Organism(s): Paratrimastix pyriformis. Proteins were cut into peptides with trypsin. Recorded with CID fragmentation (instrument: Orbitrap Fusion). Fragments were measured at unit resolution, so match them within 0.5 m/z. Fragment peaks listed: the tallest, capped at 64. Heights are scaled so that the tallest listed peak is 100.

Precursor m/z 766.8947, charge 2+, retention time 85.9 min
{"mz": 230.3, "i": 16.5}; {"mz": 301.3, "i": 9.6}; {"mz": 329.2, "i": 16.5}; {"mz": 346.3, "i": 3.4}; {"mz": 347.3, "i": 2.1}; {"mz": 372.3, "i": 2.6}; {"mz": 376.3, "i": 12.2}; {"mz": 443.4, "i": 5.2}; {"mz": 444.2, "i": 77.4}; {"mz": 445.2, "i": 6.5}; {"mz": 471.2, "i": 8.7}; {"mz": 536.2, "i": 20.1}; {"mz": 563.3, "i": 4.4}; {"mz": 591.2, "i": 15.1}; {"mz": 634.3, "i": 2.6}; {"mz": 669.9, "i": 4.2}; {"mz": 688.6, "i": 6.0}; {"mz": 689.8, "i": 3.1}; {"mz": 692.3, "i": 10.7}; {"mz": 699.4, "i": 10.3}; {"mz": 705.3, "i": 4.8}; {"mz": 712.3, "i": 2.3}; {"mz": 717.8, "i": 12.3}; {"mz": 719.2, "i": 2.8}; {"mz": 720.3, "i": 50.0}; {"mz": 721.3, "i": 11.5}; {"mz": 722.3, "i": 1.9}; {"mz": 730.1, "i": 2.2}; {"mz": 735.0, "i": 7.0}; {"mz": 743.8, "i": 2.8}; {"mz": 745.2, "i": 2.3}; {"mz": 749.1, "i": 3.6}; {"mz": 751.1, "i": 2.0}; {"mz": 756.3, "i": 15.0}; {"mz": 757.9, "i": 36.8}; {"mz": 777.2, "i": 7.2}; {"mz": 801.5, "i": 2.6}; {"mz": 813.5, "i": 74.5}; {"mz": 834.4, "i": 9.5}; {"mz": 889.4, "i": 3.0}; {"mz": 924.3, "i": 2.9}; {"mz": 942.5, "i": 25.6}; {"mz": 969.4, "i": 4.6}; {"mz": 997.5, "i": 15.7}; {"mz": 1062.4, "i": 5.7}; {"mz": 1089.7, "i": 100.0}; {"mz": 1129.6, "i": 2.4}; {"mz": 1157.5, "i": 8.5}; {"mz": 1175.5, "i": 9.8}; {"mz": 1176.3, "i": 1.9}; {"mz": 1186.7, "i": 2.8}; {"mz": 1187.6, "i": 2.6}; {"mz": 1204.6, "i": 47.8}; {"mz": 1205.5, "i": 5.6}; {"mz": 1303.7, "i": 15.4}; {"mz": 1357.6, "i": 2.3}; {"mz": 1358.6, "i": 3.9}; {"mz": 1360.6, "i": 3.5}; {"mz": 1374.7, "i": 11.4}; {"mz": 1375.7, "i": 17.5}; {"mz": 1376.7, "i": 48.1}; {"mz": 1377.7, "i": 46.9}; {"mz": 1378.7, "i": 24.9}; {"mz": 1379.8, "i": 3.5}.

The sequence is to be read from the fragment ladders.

The precursor at m/z 766.8947, charge 2+, has a neutral mass of 1531.775 Da.

y ladder as read from the C-terminus, with water plus a proton (19.018) as the base:
y1 376.3: +357.3 = K(+229.16)
y2 536.2: +159.9 = C(+57.02)
y3 699.4: +163.2 = Y
y4 756.3: +56.9 = G
y5 813.5: +57.2 = G
y6 942.5: +129.0 = E
y7 1089.7: +147.2 = F
y8 1204.6: +114.9 = D
From the end of the y ladder to the whole peptide (MH+): 328.2 = V with the terminal +229.16

With a proton (1.007) as the starting point, the b ladder from the N-terminus reads:
b1 329.2: +328.2 = V with the terminal +229.16
b2 444.2: +115.0 = D
b3 591.2: +147.0 = F
b4 720.3: +129.1 = E
b5 777.2: +56.9 = G
b6 834.4: +57.2 = G
b7 997.5: +163.1 = Y
b8 1157.5: +160.0 = C(+57.02)
Remainder from the last b ion to MH+ minus water: 357.3 = K(+229.16)

The match is the peptide [TMT6plex]-VDFEGGYC[Carbamidomethyl]K[TMT6plex]. Its calculated mass is 1531.775 Da.

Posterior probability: 99%
Peaks accounted for:
mz,ion
301.3,a1
329.2,b1
376.3,y1
444.2,b2
445.2,b2 M+1
536.2,y2
563.3,a3
591.2,b3
699.4,y3
720.3,b4
721.3,b4 M+1
756.3,y4
757.9,p-H2O 2+
777.2,b5
813.5,y5
834.4,b6
924.3,y6-H2O
942.5,y6
997.5,b7
1089.7,y7
1129.6,a8
1157.5,b8
1186.7,y8-H2O
1204.6,y8
1205.5,y8 M+1